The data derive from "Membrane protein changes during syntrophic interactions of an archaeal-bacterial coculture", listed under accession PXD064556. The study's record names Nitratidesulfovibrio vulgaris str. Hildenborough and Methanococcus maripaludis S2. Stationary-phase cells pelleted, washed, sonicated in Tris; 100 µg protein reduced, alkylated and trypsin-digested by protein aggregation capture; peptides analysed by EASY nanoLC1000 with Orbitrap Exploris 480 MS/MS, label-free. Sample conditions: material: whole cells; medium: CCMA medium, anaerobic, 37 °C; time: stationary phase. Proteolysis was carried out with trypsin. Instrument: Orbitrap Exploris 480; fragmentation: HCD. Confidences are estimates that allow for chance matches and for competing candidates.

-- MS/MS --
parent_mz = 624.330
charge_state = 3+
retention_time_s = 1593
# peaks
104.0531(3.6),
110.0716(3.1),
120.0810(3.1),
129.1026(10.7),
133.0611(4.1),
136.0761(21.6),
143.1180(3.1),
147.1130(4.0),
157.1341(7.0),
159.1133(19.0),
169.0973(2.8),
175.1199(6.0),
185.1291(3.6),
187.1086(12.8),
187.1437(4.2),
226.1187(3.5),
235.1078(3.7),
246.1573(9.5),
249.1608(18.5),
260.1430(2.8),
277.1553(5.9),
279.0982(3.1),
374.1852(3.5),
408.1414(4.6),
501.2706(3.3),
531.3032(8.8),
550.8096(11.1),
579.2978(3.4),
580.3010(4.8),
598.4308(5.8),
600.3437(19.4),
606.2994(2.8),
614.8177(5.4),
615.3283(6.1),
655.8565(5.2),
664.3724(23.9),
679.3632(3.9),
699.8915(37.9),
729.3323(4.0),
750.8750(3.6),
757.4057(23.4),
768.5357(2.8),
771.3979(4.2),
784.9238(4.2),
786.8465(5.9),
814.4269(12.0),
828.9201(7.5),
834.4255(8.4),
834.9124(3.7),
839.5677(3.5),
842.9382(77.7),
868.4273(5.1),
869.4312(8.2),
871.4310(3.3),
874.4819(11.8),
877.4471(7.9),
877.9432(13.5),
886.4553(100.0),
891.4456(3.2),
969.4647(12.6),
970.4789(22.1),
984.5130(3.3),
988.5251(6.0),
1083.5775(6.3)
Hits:
1) VSGNDAQVVIELDREAR (confidence 0.99)
Bonds covered: 12 of 16
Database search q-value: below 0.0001
Protein: N-acetylmuramoyl-L-alanine amidase (DVU_2371, Q729I0)
Location: 183-199
Protein's organism: Nitratidesulfovibrio vulgaris
Measured neutral mass: 1869.968 Da
Stretches of unproven order: I10-D13, R14-E15
Annotated peaks:
| m/z | ion |
|---|---|
| 886.4553 | y16++ |
| 842.9382 | y15++ |
| 699.8915 | y12++ |
| 664.3724 | y11++ |
| 757.4057 | y13++ |
| 600.3437 | y10++ |
| 159.1133 | a2 |
| 877.9432 | y16-NH3++ |
| 187.1086 | b2 |
| 814.4269 | y14++ |
| 550.8096 | y9++ |
| 246.1573 | y2 |
| 531.3032 | y4 |
| 834.4255 | y15-NH3++ |
| 877.4471 | y16-H2O++ |
| 1083.5775 | y9-NH3 |
| 175.1199 | y1 |
| 655.8565 | y11-NH3++ |
| 226.1187 | b3-H2O |
| 871.4310 | y7-NH3 |
| 984.5130 | y8-NH3 |
| 501.2706 | y8++ |
| 169.0973 | b2-H2O |